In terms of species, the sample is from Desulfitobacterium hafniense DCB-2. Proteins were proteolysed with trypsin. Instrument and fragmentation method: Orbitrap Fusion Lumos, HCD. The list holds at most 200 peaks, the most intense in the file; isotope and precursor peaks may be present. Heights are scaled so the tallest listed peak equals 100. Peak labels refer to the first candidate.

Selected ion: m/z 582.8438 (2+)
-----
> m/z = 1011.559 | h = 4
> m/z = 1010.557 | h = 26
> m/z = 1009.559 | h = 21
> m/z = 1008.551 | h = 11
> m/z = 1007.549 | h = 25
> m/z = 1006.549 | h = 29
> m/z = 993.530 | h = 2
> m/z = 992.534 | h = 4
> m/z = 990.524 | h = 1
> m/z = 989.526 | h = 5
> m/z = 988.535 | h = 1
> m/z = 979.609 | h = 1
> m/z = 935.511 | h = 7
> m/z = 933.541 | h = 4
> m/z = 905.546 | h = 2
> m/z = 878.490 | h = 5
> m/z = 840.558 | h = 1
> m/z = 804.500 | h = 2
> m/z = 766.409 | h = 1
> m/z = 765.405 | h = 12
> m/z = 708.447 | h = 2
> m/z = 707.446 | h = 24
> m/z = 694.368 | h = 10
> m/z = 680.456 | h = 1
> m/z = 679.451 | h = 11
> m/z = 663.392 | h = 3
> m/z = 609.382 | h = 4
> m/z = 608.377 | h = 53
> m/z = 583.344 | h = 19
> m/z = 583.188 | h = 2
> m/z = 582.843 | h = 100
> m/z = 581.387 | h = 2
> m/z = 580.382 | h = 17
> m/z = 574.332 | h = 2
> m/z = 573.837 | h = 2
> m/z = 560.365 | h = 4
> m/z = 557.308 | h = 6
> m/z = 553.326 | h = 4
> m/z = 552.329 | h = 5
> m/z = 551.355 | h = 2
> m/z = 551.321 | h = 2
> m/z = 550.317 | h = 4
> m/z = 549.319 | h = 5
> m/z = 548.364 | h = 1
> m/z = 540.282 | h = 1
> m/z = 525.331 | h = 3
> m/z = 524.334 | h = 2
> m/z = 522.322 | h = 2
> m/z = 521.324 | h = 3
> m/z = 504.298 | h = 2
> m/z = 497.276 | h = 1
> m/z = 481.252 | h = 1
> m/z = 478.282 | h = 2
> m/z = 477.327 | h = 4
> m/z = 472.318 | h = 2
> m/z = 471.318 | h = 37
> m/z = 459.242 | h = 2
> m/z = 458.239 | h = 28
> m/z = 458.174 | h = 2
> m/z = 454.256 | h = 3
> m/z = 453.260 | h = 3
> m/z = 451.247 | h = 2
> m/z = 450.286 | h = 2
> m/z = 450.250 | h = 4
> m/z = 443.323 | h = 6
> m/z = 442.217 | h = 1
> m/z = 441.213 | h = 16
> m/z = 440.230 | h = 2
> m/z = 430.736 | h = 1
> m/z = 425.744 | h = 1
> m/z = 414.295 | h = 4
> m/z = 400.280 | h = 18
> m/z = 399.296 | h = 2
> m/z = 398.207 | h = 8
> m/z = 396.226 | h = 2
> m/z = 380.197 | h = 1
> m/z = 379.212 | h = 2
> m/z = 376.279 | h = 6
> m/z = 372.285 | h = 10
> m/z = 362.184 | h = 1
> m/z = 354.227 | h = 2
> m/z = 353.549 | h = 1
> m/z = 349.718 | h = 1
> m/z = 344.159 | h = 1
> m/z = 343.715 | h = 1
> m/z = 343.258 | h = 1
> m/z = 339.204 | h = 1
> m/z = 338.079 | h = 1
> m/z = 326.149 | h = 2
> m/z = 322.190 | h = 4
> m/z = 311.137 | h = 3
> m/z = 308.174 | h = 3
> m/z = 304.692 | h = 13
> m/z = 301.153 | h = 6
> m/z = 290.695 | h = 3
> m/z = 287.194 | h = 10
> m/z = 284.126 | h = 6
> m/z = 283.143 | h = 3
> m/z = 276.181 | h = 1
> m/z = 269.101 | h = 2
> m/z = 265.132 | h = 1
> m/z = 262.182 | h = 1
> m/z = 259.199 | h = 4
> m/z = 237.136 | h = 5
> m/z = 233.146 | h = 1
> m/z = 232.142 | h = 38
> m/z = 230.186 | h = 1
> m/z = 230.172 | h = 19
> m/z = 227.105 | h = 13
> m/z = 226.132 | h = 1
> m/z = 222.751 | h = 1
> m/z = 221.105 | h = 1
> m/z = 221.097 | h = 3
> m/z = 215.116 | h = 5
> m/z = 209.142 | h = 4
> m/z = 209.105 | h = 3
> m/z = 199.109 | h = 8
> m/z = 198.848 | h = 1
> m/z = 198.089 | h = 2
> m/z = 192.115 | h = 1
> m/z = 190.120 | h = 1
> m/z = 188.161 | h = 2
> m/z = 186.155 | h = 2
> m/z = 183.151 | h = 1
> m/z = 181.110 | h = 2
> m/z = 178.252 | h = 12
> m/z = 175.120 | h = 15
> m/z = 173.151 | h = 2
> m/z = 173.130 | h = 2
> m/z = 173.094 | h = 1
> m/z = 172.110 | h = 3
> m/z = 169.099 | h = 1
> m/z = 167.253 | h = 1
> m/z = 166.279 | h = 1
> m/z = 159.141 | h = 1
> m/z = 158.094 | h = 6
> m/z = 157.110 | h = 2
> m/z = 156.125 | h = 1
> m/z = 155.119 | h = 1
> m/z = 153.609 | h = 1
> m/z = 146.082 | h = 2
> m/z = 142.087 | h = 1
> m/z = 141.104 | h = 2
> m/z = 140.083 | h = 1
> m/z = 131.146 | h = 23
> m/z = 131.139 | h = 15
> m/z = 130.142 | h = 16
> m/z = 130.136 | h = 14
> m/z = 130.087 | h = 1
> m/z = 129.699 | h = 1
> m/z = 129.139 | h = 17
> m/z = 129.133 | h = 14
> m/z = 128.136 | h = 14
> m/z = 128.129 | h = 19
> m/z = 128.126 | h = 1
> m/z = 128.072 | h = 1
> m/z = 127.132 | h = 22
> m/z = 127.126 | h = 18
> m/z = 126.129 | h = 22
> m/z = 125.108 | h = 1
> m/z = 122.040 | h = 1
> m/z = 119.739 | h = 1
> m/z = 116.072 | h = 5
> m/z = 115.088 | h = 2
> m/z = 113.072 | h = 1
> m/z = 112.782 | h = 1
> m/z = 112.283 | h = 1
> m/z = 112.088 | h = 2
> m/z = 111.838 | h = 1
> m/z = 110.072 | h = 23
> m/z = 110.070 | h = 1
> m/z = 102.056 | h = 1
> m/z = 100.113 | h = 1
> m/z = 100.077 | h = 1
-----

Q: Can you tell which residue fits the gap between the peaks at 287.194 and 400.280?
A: The spacing of 113.086 matches leucine or isoleucine (L/I), whose residue mass is 113.084.

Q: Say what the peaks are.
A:
582.843,precursor++
608.377,b4+
232.142,y2+
471.318,b3+
458.239,y4+
707.446,b5+
131.146,reporter ion
110.072,immonium H
126.129,reporter ion
127.132,reporter ion
128.129,reporter ion
230.172,cleaved tag
583.344,precursor++ 13C
127.126,reporter ion
400.280,b2+
580.382,a4+
129.139,reporter ion
130.142,reporter ion
441.213,y4-NH3+
175.120,y1+
131.139,reporter ion
128.136,reporter ion
130.136,reporter ion
129.133,reporter ion
227.105,internal PE
304.692,b4++
765.405,y7+
679.451,a5+
372.285,a2+
287.194,b1+
694.368,y6+
199.109,internal PE-CO
557.308,y5+
443.323,a3+
158.094,y1-NH3+
284.126,internal PEG
878.490,y8+
215.116,y2-NH3+
237.136,internal HV
933.541,b7+
209.142,internal HV-CO
609.382,b4+ 13C
259.199,a1+
322.190,internal LAH
209.105,internal AH
308.174,internal AHV
112.088,immonium R-NH3
459.242,y4+ 13C
573.837,precursor-H2O++
581.387,a4+ 13C
708.447,b5+ 13C
472.318,b3+ 13C
905.546,a7+
354.227,b5++
157.110,y1-H2O+
804.500,b6+
440.230,y4-H2O+
181.110,internal AH-CO
442.217,y4-NH3+ 13C
766.409,y7+ 13C
344.159,y3-NH3+
102.056,immonium E
128.126,reporter ion
540.282,y5-NH3+
680.456,a5+ 13C
233.146,y2+ 13C

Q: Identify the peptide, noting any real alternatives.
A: (tmt)-GLAHVPEGR, probability 99%

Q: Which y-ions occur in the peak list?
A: y1, y2, y4, y5, y6, y7 and y8.

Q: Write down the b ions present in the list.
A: b1, b2, b3, b4, b5, b6 and b7.

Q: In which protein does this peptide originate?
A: ABC transporter related (Dhaf_4922, B8G0I0), residues 77 to 85.